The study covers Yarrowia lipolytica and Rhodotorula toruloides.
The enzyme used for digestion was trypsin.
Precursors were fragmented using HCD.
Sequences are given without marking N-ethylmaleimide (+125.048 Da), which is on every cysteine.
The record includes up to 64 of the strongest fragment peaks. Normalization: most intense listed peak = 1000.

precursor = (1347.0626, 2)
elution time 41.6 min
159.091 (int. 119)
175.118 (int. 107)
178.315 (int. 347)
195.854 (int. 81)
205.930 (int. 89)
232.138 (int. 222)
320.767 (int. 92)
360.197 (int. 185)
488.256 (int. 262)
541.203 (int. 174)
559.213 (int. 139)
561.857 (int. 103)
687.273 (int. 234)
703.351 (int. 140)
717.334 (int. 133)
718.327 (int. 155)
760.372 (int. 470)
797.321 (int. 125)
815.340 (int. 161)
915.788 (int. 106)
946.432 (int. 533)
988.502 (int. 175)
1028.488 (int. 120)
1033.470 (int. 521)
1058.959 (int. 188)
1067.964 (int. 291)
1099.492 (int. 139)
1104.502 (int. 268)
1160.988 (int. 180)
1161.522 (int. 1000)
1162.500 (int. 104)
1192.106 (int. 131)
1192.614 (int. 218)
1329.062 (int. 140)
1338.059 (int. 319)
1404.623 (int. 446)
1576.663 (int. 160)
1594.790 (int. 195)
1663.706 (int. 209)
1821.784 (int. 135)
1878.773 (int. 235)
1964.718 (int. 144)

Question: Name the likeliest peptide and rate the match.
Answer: EGDAWQQGGTSGDGWGASGEGSQQQGR
P(correct): 0.99
Other candidates: n/a

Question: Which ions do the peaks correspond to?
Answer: {"W immonium": 159.091, "y1": 175.118, "y2": 232.138, "y3": 360.197, "y4": 488.256, "b5-H2O": 541.203, "b5": 559.213, "b6": 687.273, "y6": 703.351, "y7": 760.372, "b7-H2O": 797.321, "b7": 815.340, "y9": 946.432, "y10": 1033.470, "y22-H2O 2+": 1058.959, "y22 2+": 1067.964, "y11": 1104.502, "y23 2+": 1160.988, "y12": 1161.522, "parent-H2O 2+": 1338.059, "y14": 1404.623, "y16": 1576.663, "y17": 1663.706, "y19": 1821.784, "y20": 1878.773}

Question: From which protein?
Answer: BY PROTMAP: gi|647395139|emb|CDR36340.1| RHTO0S02e00650g1_1 [Rhodosporidium toruloides] (FGENESH: predicted gene_17.187, A0A0K3CR44, Rhodotorula toruloides), residues 156 to 182 (not unique: other genes encoding it, 1).

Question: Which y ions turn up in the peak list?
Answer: y1, y2, y3, y4, y6, y7, y9, y10, y11, y12, y14, y16, y17, y19, y20, y22 and y23.